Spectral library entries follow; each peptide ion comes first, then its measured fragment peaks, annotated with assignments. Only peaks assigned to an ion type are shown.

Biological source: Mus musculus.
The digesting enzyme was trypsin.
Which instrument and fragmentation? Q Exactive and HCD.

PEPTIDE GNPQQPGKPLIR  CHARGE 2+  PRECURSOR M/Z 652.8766
peak_mz 172.071 | abundance 9 | ion b2
peak_mz 175.119 | abundance 31 | ion y1
peak_mz 252.098 | abundance 5 | ion b3-NH3
peak_mz 269.123 | abundance 6 | ion b3
peak_mz 354.176 | abundance 41 | ion internal PQQ
peak_mz 380.153 | abundance 9 | ion b4-NH3
peak_mz 397.180 | abundance 4 | ion b4
peak_mz 498.340 | abundance 19 | ion y4
peak_mz 508.212 | abundance 9 | ion b5-NH3
peak_mz 525.239 | abundance 5 | ion b5
peak_mz 567.345 | abundance 12 | ion y10^2+
peak_mz 683.457 | abundance 6 | ion y6
peak_mz 780.509 | abundance 100 | ion y7
peak_mz 891.547 | abundance 7 | ion y8-NH3
peak_mz 908.569 | abundance 21 | ion y8
peak_mz 1036.621 | abundance 5 | ion y9
Confidence in the match: 99%

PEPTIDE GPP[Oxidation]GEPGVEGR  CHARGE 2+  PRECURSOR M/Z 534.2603
peak_mz 127.087 | abundance 100 | ion a2
peak_mz 143.082 | abundance 2 | ion internal P[Oxidation]G-CO
peak_mz 155.081 | abundance 44 | ion b2
peak_mz 158.092 | abundance 2 | ion y1-NH3
peak_mz 171.076 | abundance 8 | ion internal P[Oxidation]G
peak_mz 175.119 | abundance 7 | ion y1
peak_mz 187.071 | abundance 1 | ion internal GE
peak_mz 211.107 | abundance 3 | ion internal PP[Oxidation]
peak_mz 232.140 | abundance 12 | ion y2
peak_mz 250.118 | abundance 2 | ion b3-H2O
peak_mz 254.149 | abundance 2 | ion internal PGV
peak_mz 268.129 | abundance 4 | ion b3
peak_mz 300.119 | abundance 8 | ion internal P[Oxidation]GE
peak_mz 325.150 | abundance 3 | ion b4
peak_mz 343.171 | abundance 2 | ion y3-H2O
peak_mz 361.183 | abundance 3 | ion y3
peak_mz 383.193 | abundance 3 | ion internal EPGV
peak_mz 397.172 | abundance 3 | ion internal PP[Oxidation]GE
peak_mz 426.201 | abundance 3 | ion a5
peak_mz 436.181 | abundance 2 | ion b5-H2O
peak_mz 454.192 | abundance 8 | ion b5
peak_mz 505.749 | abundance 1 | ion y10^2+
peak_mz 517.276 | abundance 4 | ion y5
peak_mz 597.296 | abundance 2 | ion y6-NH3
peak_mz 614.325 | abundance 58 | ion y6
peak_mz 743.367 | abundance 3 | ion y7
peak_mz 800.391 | abundance 10 | ion y8
peak_mz 896.407 | abundance 2 | ion y9-NH3
peak_mz 913.437 | abundance 68 | ion y9
Confidence in the match: 90%

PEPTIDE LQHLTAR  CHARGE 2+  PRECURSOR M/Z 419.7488
peak_mz 158.092 | abundance 15 | ion y1-NH3
peak_mz 175.119 | abundance 70 | ion y1
peak_mz 223.155 | abundance 25 | ion internal HL-CO
peak_mz 225.122 | abundance 20 | ion b2-NH3
peak_mz 229.129 | abundance 9 | ion y2-NH3
peak_mz 242.149 | abundance 12 | ion b2
peak_mz 246.155 | abundance 10 | ion y2
peak_mz 251.150 | abundance 31 | ion internal HL
peak_mz 299.178 | abundance 11 | ion y5^2+
peak_mz 347.203 | abundance 53 | ion y3
peak_mz 354.201 | abundance 8 | ion y6-H2O^2+
peak_mz 354.693 | abundance 7 | ion y6-NH3^2+
peak_mz 361.198 | abundance 9 | ion b3-H2O
peak_mz 379.209 | abundance 14 | ion b3
peak_mz 460.287 | abundance 85 | ion y4
peak_mz 580.317 | abundance 8 | ion y5-NH3
peak_mz 597.346 | abundance 100 | ion y5
peak_mz 708.378 | abundance 10 | ion y6-NH3
peak_mz 725.403 | abundance 7 | ion y6
Confidence in the match: 99%

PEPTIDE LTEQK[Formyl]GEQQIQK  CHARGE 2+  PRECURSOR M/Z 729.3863
peak_mz 129.102 | abundance 36 | ion y1-H2O
peak_mz 130.086 | abundance 34 | ion y1-NH3
peak_mz 147.113 | abundance 53 | ion y1
peak_mz 187.144 | abundance 67 | ion a2
peak_mz 197.128 | abundance 87 | ion b2-H2O
peak_mz 203.102 | abundance 18 | ion internal TE-CO
peak_mz 213.087 | abundance 15 | ion internal TE-H2O
peak_mz 215.139 | abundance 46 | ion b2
peak_mz 231.097 | abundance 24 | ion internal TE
peak_mz 240.098 | abundance 62 | ion internal EQ-H2O
peak_mz 242.149 | abundance 17 | ion internal QI
peak_mz 257.125 | abundance 28 | ion internal QQ
peak_mz 257.161 | abundance 41 | ion y2-H2O
peak_mz 258.109 | abundance 24 | ion internal EQ
peak_mz 258.145 | abundance 62 | ion y2-NH3
peak_mz 275.170 | abundance 53 | ion y2
peak_mz 285.153 | abundance 17 | ion internal QK[Formyl]
peak_mz 315.129 | abundance 18 | ion internal GEQ
peak_mz 326.170 | abundance 30 | ion b3-H2O
peak_mz 343.162 | abundance 9 | ion internal K[Formyl]GE
peak_mz 359.155 | abundance 18 | ion internal TEQ
peak_mz 388.255 | abundance 40 | ion y3
peak_mz 443.189 | abundance 15 | ion internal GEQQ
peak_mz 471.221 | abundance 11 | ion internal EQK[Formyl]G
peak_mz 472.238 | abundance 14 | ion b4
peak_mz 499.292 | abundance 10 | ion y4-NH3
peak_mz 515.246 | abundance 10 | ion internal TEQK[Formyl]
peak_mz 516.317 | abundance 21 | ion y4
peak_mz 627.347 | abundance 13 | ion y5-NH3
peak_mz 628.333 | abundance 10 | ion b5
peak_mz 644.374 | abundance 26 | ion y5
peak_mz 773.414 | abundance 13 | ion y6
peak_mz 813.410 | abundance 11 | ion y7-NH3
peak_mz 830.436 | abundance 100 | ion y7
peak_mz 986.522 | abundance 40 | ion y8
peak_mz 1097.549 | abundance 19 | ion y9-NH3
peak_mz 1114.585 | abundance 13 | ion y9
peak_mz 1225.615 | abundance 8 | ion y10-H2O
peak_mz 1243.609 | abundance 15 | ion y10
Confidence in the match: 90%

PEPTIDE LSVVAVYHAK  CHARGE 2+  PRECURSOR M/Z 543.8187
peak_mz 129.102 | abundance 100 | ion y1-H2O
peak_mz 130.086 | abundance 42 | ion y1-NH3
peak_mz 136.076 | abundance 28 | ion Y immonium
peak_mz 147.113 | abundance 63 | ion y1
peak_mz 173.128 | abundance 21 | ion a2
peak_mz 183.113 | abundance 14 | ion b2-H2O
peak_mz 200.139 | abundance 17 | ion y2-H2O
peak_mz 201.123 | abundance 22 | ion b2
peak_mz 282.180 | abundance 20 | ion b3-H2O
peak_mz 355.208 | abundance 18 | ion y3
peak_mz 518.273 | abundance 13 | ion y4
peak_mz 688.377 | abundance 22 | ion y6
peak_mz 787.449 | abundance 14 | ion y7
Confidence in the match: 99%